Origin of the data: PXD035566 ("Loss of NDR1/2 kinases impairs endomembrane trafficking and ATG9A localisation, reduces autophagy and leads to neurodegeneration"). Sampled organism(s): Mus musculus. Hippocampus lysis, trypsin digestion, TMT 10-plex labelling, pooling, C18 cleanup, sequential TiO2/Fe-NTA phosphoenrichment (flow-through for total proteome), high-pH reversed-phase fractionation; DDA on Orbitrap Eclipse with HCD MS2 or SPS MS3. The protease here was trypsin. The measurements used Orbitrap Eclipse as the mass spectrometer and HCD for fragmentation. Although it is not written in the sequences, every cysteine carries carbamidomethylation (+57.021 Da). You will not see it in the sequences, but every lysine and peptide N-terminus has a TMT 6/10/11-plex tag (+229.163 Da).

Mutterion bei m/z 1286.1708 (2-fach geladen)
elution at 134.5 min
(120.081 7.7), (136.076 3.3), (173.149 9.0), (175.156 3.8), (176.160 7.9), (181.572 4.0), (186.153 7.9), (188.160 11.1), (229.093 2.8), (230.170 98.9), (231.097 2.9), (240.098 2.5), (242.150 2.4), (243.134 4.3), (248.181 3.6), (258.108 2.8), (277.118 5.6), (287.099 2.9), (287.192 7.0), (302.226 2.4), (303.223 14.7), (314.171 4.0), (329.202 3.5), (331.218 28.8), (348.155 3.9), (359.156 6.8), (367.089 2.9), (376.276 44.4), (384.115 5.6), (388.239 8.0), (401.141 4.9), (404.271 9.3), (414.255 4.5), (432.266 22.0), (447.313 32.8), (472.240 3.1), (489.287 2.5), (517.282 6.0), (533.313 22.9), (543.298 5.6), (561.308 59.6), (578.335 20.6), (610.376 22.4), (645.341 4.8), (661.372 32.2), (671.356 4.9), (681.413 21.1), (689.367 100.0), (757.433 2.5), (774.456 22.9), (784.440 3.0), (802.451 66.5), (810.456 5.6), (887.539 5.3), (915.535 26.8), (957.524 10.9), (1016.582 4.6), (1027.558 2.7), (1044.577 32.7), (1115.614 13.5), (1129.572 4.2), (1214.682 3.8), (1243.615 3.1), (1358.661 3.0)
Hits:
1) TTEQLIEAVNNGDFEAYAK (0.99)
Mods: only the fixed ones
Calculated mass: 2570.3270 Da
Share of listed intensity explained: 87%
Cleavages seen: 17 of 18
Protein: Calcium/calmodulin-dependent protein kinase type II subunit beta (Camk2b, P28652)
Taxon: Mus musculus
Fragment ions: y1 +K 376.28, y2 +A 447.31, y3 +Y 610.38, y4 +A 681.41, y5 +E 810.46, y6 +F 957.52, y8 +GD 1129.57, y9 +N 1243.62, b1 +T 331.22, b2 +T 432.27, b3 +E 561.31, b4 +Q 689.37, b5 +L 802.45, b6 +I 915.54, b7 +E 1044.58, b8 +A 1115.61, b9 +V 1214.68, b2-H2O 414.26, b3-H2O 543.30, b4-H2O 671.36, b5-H2O 784.44, b7-NH3 1027.56, a1 303.22, a2 404.27, a3 533.31, a4 661.37, a5 774.46, a6 887.54, a7 1016.58, int(NN) 229.09, int(TE) 231.10, int(EQ-H2O) 240.10, int(QL) 242.15, int(IE) 243.13, int(EQ) 258.11, int(FE) 277.12, int(NGD) 287.10, int(IEA) 314.17, int(FEA) 348.16, int(TEQ) 359.16, int(NNGD) 401.14, int(TEQL) 472.24, F immonium 120.08, Y immonium 136.08, cleaved tag 230.17